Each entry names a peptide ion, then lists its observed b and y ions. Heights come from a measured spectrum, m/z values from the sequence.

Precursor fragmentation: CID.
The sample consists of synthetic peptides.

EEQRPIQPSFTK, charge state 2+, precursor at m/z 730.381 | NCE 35
248.160 = 12 y2
377.198 = 2 b6++
395.229 = 12 y3
482.261 = 4 y4
533.270 = 2 b9++
543.252 = 24 b4
579.314 = 72 y5
601.338 = 38 y10++
606.804 = 4 b10++
640.305 = 4 b5
657.328 = 8 b11++
665.859 = 22 y11++
707.372 = 8 y6
753.389 = 20 b6
881.448 = 100 b7
917.509 = 28 y8
1065.532 = 10 b9
1073.610 = 4 y9
1212.601 = 28 b10
1313.648 = 18 b11

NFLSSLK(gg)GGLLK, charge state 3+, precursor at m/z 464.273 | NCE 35
147.113 = 2 y1
260.197 = 2 y2
262.119 = 17 b2
365.235 = 17 y6++
373.281 = 1 y3
375.203 = 7 b3
421.777 = 8 y7++
430.302 = 8 y4
452.748 = 49 b7++
487.324 = 27 y5
508.809 = 32 y9++
509.769 = 4 b9++
549.267 = 1 b5
565.351 = 100 y10++
566.311 = 69 b10++
622.854 = 2 b11++
638.885 = 17 y11++
662.351 = 2 b6
729.462 = 3 y6

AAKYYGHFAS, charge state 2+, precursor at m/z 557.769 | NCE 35
259.622 = 1 y5++
271.176 = 3 b3
299.155 = 2 b5++
324.155 = 3 y3
327.666 = 3 b6++
396.195 = 13 b7++
422.685 = 2 y7++
434.240 = 28 b4
461.214 = 6 y4
469.730 = 37 b8++
486.732 = 21 y8++
505.248 = 100 b9++
518.236 = 11 y5
522.251 = 15 y9++
597.303 = 10 b5
654.325 = 2 b6
681.299 = 12 y6
791.383 = 18 b7
844.362 = 20 y7
938.452 = 4 b8
972.457 = 3 y8
1009.489 = 1 b9